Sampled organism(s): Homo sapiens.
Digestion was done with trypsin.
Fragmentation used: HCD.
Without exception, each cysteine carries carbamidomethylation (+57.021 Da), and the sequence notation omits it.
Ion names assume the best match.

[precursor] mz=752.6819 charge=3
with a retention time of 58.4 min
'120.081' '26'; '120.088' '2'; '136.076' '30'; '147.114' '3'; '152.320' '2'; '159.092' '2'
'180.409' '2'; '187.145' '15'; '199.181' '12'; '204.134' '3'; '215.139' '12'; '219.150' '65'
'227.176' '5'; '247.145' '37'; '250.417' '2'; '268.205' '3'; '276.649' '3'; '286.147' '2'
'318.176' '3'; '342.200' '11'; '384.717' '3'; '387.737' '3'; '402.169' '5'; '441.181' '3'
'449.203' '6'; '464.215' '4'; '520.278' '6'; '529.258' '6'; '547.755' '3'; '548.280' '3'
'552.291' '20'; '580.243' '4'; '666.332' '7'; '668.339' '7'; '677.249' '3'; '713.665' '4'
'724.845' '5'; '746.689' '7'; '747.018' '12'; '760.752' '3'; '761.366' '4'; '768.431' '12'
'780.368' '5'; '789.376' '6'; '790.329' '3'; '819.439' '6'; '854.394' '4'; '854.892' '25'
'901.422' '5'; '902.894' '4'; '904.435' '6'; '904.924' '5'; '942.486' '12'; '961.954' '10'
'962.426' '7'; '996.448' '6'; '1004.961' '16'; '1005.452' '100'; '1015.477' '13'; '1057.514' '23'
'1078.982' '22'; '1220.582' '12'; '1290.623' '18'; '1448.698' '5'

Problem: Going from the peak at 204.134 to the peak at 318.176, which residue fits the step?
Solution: The gap amounts to 114.042; the matching residue is asparagine (N) at residue mass 114.043.

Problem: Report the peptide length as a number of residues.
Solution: Residues: 19.

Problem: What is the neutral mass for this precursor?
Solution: Result 2255.024 Da; calc: (m/z − 1.00728) × 3.

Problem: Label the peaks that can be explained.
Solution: y1 (147.11) | y2 (204.13) | y3 (318.18) | y5 (552.29) | y5++ (276.65) | y6 (666.33) | y8 (942.49) | y9 (1057.51) | y9++ (529.26) | y10 (1220.58) | y12 (1448.70) | y12++ (724.85) | y13++ (789.38) | y14++ (854.89) | y15++ (904.44) | y17++ (1005.45) | y18++ (1078.98) | b2 (247.15) | b4 (449.20) | b5 (548.28) | y13-H2O++ (780.37) | y17-H2O++ (996.45) | b7-H2O (790.33) | a2 (219.15) | a5 (520.28) | p-H2O+++ (746.69) | p-NH3+++ (747.02) | immonium F (120.08) | immonium Y (136.08)

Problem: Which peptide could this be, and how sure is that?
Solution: VFSDVMEDLYN[Deamidated]YINPHNGK
P(correct): 99%

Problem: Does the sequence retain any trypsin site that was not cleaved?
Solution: No site was missed.

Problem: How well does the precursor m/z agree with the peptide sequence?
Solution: The m/z calculates to 752.6808, so the error is +1.5 ppm.

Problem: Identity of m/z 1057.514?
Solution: The ion y9 accounts for m/z 1057.514: the last 9 residues (NYINPHNGK), charge 1+.